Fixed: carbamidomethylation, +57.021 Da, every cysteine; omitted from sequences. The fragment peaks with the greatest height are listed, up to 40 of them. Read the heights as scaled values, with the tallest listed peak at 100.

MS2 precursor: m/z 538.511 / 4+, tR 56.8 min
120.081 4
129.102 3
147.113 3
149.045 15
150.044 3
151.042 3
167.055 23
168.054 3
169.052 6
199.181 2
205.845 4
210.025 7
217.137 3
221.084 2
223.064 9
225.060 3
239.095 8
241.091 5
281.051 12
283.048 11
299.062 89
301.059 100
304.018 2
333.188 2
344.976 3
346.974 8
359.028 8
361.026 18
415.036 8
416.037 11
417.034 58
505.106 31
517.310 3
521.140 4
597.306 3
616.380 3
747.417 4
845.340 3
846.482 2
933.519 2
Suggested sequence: GHYTEGAELMESVMDVVRK
Probability correct: 0.90
Explained intensity: 5%; Bond coverage: 7 of 18; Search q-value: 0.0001; Protein's organism: Homo sapiens; Measured neutral mass: 2150.015 Da; Order not shown by the fragments: G1-E8, M10-E11, D15-R18
Interpreted peaks:
mz,ion
147.113,y1
616.380,y5
747.417,y6
846.482,y7
933.519,y8
597.306,y10++
845.340,b8
129.102,y1-H2O

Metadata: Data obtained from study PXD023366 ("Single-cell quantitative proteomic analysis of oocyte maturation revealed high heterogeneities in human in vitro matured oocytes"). Derived from Homo sapiens. Conditions of this sample: material: oocyte (single cell); time: germinal vesicle stage; treatment: none (immature). Proteins were cut into peptides with trypsin. The mass spectrometer used was Q Exactive HF, with HCD as the fragmentation method.